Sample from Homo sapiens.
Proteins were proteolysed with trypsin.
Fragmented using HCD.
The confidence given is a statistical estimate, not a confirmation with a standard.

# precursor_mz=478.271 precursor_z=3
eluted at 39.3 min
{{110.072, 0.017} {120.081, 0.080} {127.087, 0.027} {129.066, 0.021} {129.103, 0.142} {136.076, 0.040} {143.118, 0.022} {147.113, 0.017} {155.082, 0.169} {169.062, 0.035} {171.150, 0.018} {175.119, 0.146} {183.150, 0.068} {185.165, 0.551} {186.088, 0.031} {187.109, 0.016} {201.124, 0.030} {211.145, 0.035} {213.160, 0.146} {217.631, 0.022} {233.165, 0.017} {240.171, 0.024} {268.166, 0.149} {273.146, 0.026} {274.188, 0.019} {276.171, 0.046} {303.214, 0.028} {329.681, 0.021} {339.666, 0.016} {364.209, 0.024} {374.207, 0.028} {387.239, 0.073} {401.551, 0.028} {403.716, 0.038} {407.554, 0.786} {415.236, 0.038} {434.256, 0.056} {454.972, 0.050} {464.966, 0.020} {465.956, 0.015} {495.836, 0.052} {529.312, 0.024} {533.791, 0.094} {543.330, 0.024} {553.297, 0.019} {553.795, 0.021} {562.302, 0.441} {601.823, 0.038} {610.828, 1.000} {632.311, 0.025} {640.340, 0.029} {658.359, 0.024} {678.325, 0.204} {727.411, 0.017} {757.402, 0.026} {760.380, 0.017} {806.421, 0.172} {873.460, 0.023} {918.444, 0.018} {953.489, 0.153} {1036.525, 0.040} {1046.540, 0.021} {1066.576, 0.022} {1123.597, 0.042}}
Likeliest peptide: LVPGLFKDEMKR
Estimated probability: 99%
Chemical formula: C65H109N17O17S
Calculated monoisotopic mass: 1431.7908 Da
Intensity explained: 81%
Bond coverage: 9 of 11
Taxon: Homo sapiens
Neutral mass: 1431.791 Da
Residues whose order the peaks leave open: L1-V2, D8-E9
Peaks accounted for: 120.081 Imm-F | 127.087 int PG-CO | 155.082 int PG | 175.119 y1 | 185.165 a2 | 213.160 b2 | 217.631 y3++ | 268.166 int PGL | 273.146 y4-H2O++ | 276.171 int FK | 303.214 y2 | 339.666 y5++ | 403.716 y6++ | 407.554 y10+++ | 415.236 int PGLF | 434.256 y3 | 533.791 y8++ | 543.330 int PGLFK | 553.297 y9-H2O++ | 553.795 y9-H2O++ M+1 | 562.302 y9++ | 601.823 y10-H2O++ | 610.828 y10++ | 658.359 int PGLFKD | 678.325 y5 | 806.421 y6 | 953.489 y7 | 1066.576 y8 | 1123.597 y9